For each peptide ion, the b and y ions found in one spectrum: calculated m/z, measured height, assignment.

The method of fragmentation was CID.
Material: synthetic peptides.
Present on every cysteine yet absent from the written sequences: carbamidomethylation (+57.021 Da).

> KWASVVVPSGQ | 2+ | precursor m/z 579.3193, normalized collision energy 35
204.098 2 y(2)
291.130 1 y(3)
315.182 1 b(2)
385.732 1 b(7)²⁺
386.219 1 b(3)
388.183 100 y(4)
434.258 1 b(8)²⁺
473.251 1 b(4)
477.774 1 b(9)²⁺
487.251 26 y(5)
506.285 1 b(10)²⁺
572.319 5 b(5)
586.320 1 y(6)
671.388 23 b(6)
685.388 1 y(7)
770.456 94 b(7)
772.420 2 y(8)
843.457 1 y(9)
867.509 1 b(8)
954.541 2 b(9)
1011.562 5 b(10)
1029.536 1 y(10)

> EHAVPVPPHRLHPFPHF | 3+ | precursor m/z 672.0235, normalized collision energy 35
219.111 1 b(4)²⁺
267.109 4 b(2)
274.137 1 y(4)²⁺
303.145 1 y(2)
317.171 1 b(6)²⁺
338.146 7 b(3)
391.193 8 y(6)²⁺
400.198 5 y(3)
414.224 1 b(8)²⁺
437.214 6 b(4)
447.735 2 y(7)²⁺
534.267 2 b(5)
547.266 3 y(4)
560.804 5 b(10)²⁺
594.315 3 y(9)²⁺
617.346 11 b(11)²⁺
633.336 1 b(6)
642.841 3 y(10)²⁺
644.319 43 y(5)
685.876 2 b(12)²⁺
691.367 21 y(11)²⁺
730.388 1 b(7)
734.402 1 b(13)²⁺
740.902 2 y(12)²⁺
781.378 1 y(6)
789.428 100 y(13)²⁺
807.936 7 b(14)²⁺
827.441 1 b(8)
838.962 6 y(14)²⁺
856.463 1 b(15)²⁺
874.481 26 y(15)²⁺
894.462 2 y(7)
924.992 4 b(16)²⁺
943.010 2 y(16)²⁺
964.500 1 b(9)
1050.563 1 y(8)
1120.601 1 b(10)
1187.622 1 y(9)
1233.685 1 b(11)
1284.675 1 y(10)
1370.744 1 b(12)
1381.728 1 y(11)

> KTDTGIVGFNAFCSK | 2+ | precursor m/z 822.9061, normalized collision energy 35
230.150 1 b(2)
234.145 1 y(2)
345.177 10 b(3)
358.203 2 b(7)²⁺
394.175 12 y(3)
437.200 1 y(7)²⁺
446.225 4 b(4)
460.248 2 b(9)²⁺
503.246 5 b(5)
515.245 7 y(9)²⁺
517.269 2 b(10)²⁺
541.244 13 y(4)
552.788 2 b(11)²⁺
571.787 3 y(10)²⁺
600.298 5 y(11)²⁺
612.281 18 y(5)
616.330 23 b(6)
626.322 4 b(12)²⁺
706.337 8 b(13)²⁺
708.335 5 y(13)²⁺
715.398 42 b(7)
726.324 23 y(6)
749.853 18 b(14)²⁺
772.420 6 b(8)
873.392 18 y(7)
919.488 11 b(9)
930.414 100 y(8)
1029.482 80 y(9)
1033.531 26 b(10)
1104.568 10 b(11)
1142.566 14 y(10)
1199.588 23 y(11)
1251.637 14 b(12)
1300.635 30 y(12)
1411.667 11 b(13)
1415.662 18 y(13)
1498.699 10 b(14)
1516.710 20 y(14)

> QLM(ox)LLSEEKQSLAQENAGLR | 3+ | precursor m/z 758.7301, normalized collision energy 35
242.150 3 b(2)
288.203 4 y(2)
330.177 1 y(6)²⁺
345.224 11 y(3)
389.185 4 b(3)
394.206 7 y(7)²⁺
416.262 8 y(4)
429.725 6 y(8)²⁺
486.267 10 y(9)²⁺
502.269 4 b(4)
530.305 42 y(5)
544.786 2 b(9)²⁺
593.812 8 y(11)²⁺
608.816 5 b(10)²⁺
615.353 16 b(5)
652.332 6 b(11)²⁺
657.860 8 y(12)²⁺
659.347 51 y(6)
702.385 9 b(6)
708.874 19 b(12)²⁺
722.381 16 y(13)²⁺
744.392 14 b(13)²⁺
786.902 9 y(14)²⁺
787.406 67 y(7)
808.422 11 b(14)²⁺
830.418 100 y(15)²⁺
831.428 22 b(7)
858.443 88 y(8)
872.943 8 b(15)²⁺
886.961 41 y(16)²⁺
929.964 4 b(16)²⁺
943.503 43 y(17)²⁺
960.471 7 b(8)
965.483 7 b(17)²⁺
971.527 11 y(9)
993.994 3 b(18)²⁺
1017.020 64 y(18)²⁺
1050.536 6 b(19)²⁺
1058.559 14 y(10)
1073.562 3 y(19)²⁺
1088.566 3 b(9)
1186.617 5 y(11)
1216.624 1 b(10)
1303.656 1 b(11)
1314.712 1 y(12)
1416.740 2 b(12)
1487.777 3 b(13)
1615.836 1 b(14)
1858.922 1 b(16)

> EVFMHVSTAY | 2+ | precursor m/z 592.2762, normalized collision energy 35
182.081 93 y(1)
229.118 21 b(2)
253.118 63 y(2)
339.166 1 y(6)²⁺
354.166 38 y(3)
372.181 1 b(6)²⁺
376.187 6 b(3)
441.198 18 y(4)
466.221 5 b(8)²⁺
478.221 49 y(8)²⁺
501.739 75 b(9)²⁺
507.227 4 b(4)
527.755 3 y(9)²⁺
540.266 14 y(5)
644.286 10 b(5)
677.325 26 y(6)
743.354 23 b(6)
808.366 22 y(7)
830.387 34 b(7)
931.434 32 b(8)
955.434 86 y(8)
1002.471 100 b(9)
1054.503 1 y(9)

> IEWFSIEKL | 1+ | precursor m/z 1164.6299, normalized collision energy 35
389.239 5 y(3)
429.213 16 b(3)
502.324 14 y(4)
576.282 13 b(4)
589.356 28 y(5)
663.314 23 b(5)
736.424 22 y(6)
776.398 31 b(6)
905.440 55 b(7)
922.503 100 y(7)
1033.535 25 b(8)
1051.546 32 y(8)

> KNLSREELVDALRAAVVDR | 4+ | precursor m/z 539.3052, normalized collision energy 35
175.119 20 y(1)
178.618 1 b(3)²⁺
195.111 1 y(3)²⁺
200.459 2 b(5)³⁺
222.134 1 b(4)²⁺
243.145 3 b(2)
243.473 3 b(6)³⁺
280.164 1 y(5)²⁺
286.487 1 b(7)³⁺
290.146 1 y(2)
300.185 2 b(5)²⁺
324.182 1 b(8)³⁺
324.198 1 y(9)³⁺
356.229 3 b(3)
357.205 2 b(9)³⁺
362.540 1 y(10)³⁺
364.706 2 b(6)²⁺
389.214 5 y(3)
393.733 1 y(7)²⁺
395.547 2 b(10)³⁺
395.563 2 y(11)³⁺
419.226 1 b(11)³⁺
429.227 6 b(7)²⁺
433.258 2 y(12)³⁺
443.261 3 b(4)
450.275 7 y(8)²⁺
476.272 5 y(13)³⁺
485.769 100 b(8)²⁺
485.793 100 y(9)²⁺
488.283 9 y(4)
519.286 10 y(14)³⁺
543.307 16 y(10)²⁺
556.313 5 b(15)³⁺
559.320 7 y(5)
571.320 7 y(15)³⁺
589.336 11 b(16)³⁺
592.817 74 b(10)²⁺
592.841 74 y(11)²⁺
599.362 2 b(5)
600.331 47 y(16)³⁺
622.358 3 b(17)³⁺
628.336 7 b(11)²⁺
630.357 11 y(6)
649.383 31 y(12)²⁺
713.904 6 y(13)²⁺
728.405 3 b(6)
762.928 3 b(13)²⁺
778.426 7 y(14)²⁺
786.458 1 y(7)
798.447 2 b(14)²⁺
833.965 4 b(15)²⁺
856.476 1 y(15)²⁺
857.448 1 b(7)
883.500 6 b(16)²⁺
899.542 1 y(8)
933.034 2 b(17)²⁺
956.534 1 y(17)²⁺
970.532 1 b(8)
970.579 1 y(9)
990.547 1 b(18)²⁺
1013.556 1 y(18)²⁺
1069.600 1 b(9)
1085.606 1 y(10)
1184.627 1 b(10)
1184.675 1 y(11)
1255.664 1 b(11)

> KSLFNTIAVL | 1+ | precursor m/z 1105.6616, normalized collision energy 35
329.218 1 b(3)
415.292 1 y(4)
476.287 2 b(4)
516.339 1 y(5)
590.330 3 b(5)
630.382 1 y(6)
691.377 3 b(6)
777.451 1 y(7)
804.461 27 b(7)
875.499 25 b(8)
890.535 1 y(8)
974.567 100 b(9)
977.567 1 y(9)

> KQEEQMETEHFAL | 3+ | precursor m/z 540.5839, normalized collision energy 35
203.139 1 y(2)
244.137 1 y(4)²⁺
257.161 1 b(2)
258.127 1 b(4)²⁺
322.156 1 b(5)²⁺
350.207 2 y(3)
359.182 1 y(6)²⁺
386.203 1 b(3)
387.676 2 b(6)²⁺
423.703 2 y(7)²⁺
452.197 5 b(7)²⁺
487.266 2 y(4)
489.223 4 y(8)²⁺
502.721 2 b(8)²⁺
515.246 3 b(4)
553.253 1 y(9)²⁺
567.243 1 b(9)²⁺
616.309 2 y(5)
617.774 1 y(10)²⁺
635.772 2 b(10)²⁺
643.305 3 b(5)
682.295 8 y(11)²⁺
709.306 7 b(11)²⁺
717.357 4 y(6)
744.825 100 b(12)²⁺
774.345 1 b(6)
846.399 2 y(7)
903.388 1 b(7)
977.440 1 y(8)
1133.478 1 b(9)

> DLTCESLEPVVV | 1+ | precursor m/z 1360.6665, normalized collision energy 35
413.276 2 y(4)
490.197 1 b(4)
542.318 4 y(5)
619.239 5 b(5)
655.403 1 y(6)
706.271 3 b(6)
742.435 2 y(7)
819.355 9 b(7)
871.477 1 y(8)
948.398 100 b(8)
1031.508 1 y(9)
1045.451 2 b(9)
1132.555 1 y(10)
1144.519 35 b(10)
1243.588 73 b(11)
1245.640 2 y(11)

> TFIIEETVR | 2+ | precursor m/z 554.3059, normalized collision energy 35
175.119 2 y(1)
249.123 48 b(2)
252.642 1 y(4)²⁺
274.187 5 y(2)
317.164 4 y(5)²⁺
362.207 32 b(3)
373.706 1 y(6)²⁺
375.235 6 y(3)
430.248 14 y(7)²⁺
475.292 15 b(4)
504.278 17 y(4)
604.334 7 b(5)
633.320 45 y(5)
733.377 4 b(6)
746.404 76 y(6)
834.424 3 b(7)
859.488 100 y(7)
933.493 1 b(8)
1006.557 1 y(8)

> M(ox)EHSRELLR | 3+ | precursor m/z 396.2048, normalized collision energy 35
144.605 1 y(2)²⁺
175.119 6 y(1)
201.147 1 y(3)²⁺
251.092 1 b(4)²⁺
277.085 8 b(2)
288.203 5 y(2)
329.142 6 b(5)²⁺
343.719 9 y(5)²⁺
387.235 89 y(6)²⁺
401.287 2 y(3)
414.144 5 b(3)
450.206 5 b(7)²⁺
455.764 100 y(7)²⁺
501.176 8 b(4)
506.748 4 b(8)²⁺
520.286 16 y(8)²⁺
530.330 11 y(4)
657.277 1 b(5)
686.431 1 y(5)
786.320 1 b(6)